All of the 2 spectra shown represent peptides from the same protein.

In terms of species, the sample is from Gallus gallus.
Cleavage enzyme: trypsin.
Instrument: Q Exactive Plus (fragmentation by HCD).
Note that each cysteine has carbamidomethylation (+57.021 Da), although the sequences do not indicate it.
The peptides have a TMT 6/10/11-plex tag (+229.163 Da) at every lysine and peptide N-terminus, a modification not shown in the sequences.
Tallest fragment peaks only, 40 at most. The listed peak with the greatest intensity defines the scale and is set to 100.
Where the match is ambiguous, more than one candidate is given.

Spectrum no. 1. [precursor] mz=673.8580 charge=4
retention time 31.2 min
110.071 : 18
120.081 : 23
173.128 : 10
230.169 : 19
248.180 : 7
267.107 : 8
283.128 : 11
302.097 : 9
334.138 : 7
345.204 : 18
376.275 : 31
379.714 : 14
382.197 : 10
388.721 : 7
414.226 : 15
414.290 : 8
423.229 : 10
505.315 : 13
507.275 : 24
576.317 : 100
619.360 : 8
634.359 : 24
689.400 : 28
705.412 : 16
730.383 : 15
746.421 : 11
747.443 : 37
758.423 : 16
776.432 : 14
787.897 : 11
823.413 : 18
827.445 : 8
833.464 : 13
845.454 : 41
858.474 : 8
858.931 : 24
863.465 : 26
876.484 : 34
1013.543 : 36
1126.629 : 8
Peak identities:
| m/z | ion |
|---|---|
| 110.071 | imm(H) |
| 120.081 | imm(F) |
| 230.169 | whole tag |
| 267.107 | internal HE |
| 302.097 | internal DGE |
| 334.138 | internal GEF |
| 376.275 | y1 |
| 505.315 | y2 |
| 507.275 | y6²⁺ |
| 576.317 | b4 |
| 634.359 | y3 |
| 689.400 | b5 |
| 730.383 | y10²⁺ |
| 747.443 | y4 |
| 758.423 | b6-H2O |
| 776.432 | b6 |
| 787.897 | y11²⁺ |
| 823.413 | y12²⁺ |
| 845.454 | b7-H2O |
| 858.474 | y5-H2O |
| 858.931 | y13²⁺ |
| 863.465 | b7 |
| 876.484 | y5 |
| 1013.543 | y6 |
| 1126.629 | y7 |
Sequences that fit: {"SSTAISSIAADGEFLHELEEK": 0.99}

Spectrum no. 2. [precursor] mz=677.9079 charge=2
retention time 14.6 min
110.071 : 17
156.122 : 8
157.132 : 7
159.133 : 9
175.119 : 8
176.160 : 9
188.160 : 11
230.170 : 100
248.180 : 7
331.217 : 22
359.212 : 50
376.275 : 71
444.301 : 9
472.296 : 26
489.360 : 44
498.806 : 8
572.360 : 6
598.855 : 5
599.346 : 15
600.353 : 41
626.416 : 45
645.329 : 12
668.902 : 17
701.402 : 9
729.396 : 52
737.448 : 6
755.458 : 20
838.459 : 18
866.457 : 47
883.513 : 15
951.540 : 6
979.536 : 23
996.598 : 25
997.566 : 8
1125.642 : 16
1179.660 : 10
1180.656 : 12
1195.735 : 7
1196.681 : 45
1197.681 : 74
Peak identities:
| m/z | ion |
|---|---|
| 110.071 | imm(H) |
| 230.170 | whole tag |
| 331.217 | a1 |
| 359.212 | b1 |
| 376.275 | y1 |
| 444.301 | a2 |
| 472.296 | b2 |
| 489.360 | y2 |
| 498.806 | y6²⁺ |
| 572.360 | a3 |
| 600.353 | b3 |
| 626.416 | y3 |
| 668.902 | precursor-H2O²⁺ |
| 701.402 | a4 |
| 729.396 | b4 |
| 737.448 | y4-H2O |
| 755.458 | y4 |
| 838.459 | a5 |
| 866.457 | b5 |
| 883.513 | y5 |
| 951.540 | a6 |
| 979.536 | b6 |
| 996.598 | y6 |
Sequences that fit: {"ELQEHLK": 0.99}

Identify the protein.
Nuclear pore complex protein Nup155 (NUP155, F1NPS0).

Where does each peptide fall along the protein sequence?
ELQEHLK (812-818), SSTAISSIAADGEFLHELEEK (1126-1146).

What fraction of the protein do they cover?
covered=28; length=1388 residues; coverage=2%